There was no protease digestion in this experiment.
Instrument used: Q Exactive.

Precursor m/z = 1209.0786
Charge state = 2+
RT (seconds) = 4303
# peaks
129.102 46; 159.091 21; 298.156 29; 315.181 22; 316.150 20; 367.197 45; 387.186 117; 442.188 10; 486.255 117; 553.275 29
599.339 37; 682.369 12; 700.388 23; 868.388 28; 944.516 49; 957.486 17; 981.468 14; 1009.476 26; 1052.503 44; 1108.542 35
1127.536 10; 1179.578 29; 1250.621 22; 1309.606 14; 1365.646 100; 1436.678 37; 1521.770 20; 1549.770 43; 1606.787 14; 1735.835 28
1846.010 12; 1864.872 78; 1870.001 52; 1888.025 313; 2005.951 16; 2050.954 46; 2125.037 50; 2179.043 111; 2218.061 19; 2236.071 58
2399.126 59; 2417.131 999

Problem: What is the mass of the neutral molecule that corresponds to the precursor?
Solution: The neutral mass is 2416.143 Da, from (m/z − 1.00728) × 2.

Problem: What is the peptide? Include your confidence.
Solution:
1. YEKRMATEVAADALGEEWKGY	very strong

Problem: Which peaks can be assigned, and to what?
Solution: 2417.131 = precursor, 2179.043 = b19, 1365.646 = b12, 1864.872 = b17, 2236.071 = b20, 2125.037 = y19, 2050.954 = b18, 367.197 = y3, 1052.503 = y9, 1549.770 = b14, 1436.678 = b13, 1108.542 = b9, 1179.578 = b10, 553.275 = y4, 1735.835 = b16, 868.388 = y7, 1009.476 = b8, 1250.621 = b11, 159.091 = imm W, 1521.770 = a14, 2218.061 = b20-H2O, 1606.787 = b15, 1309.606 = y12, 981.468 = y8, 1127.536 = y20++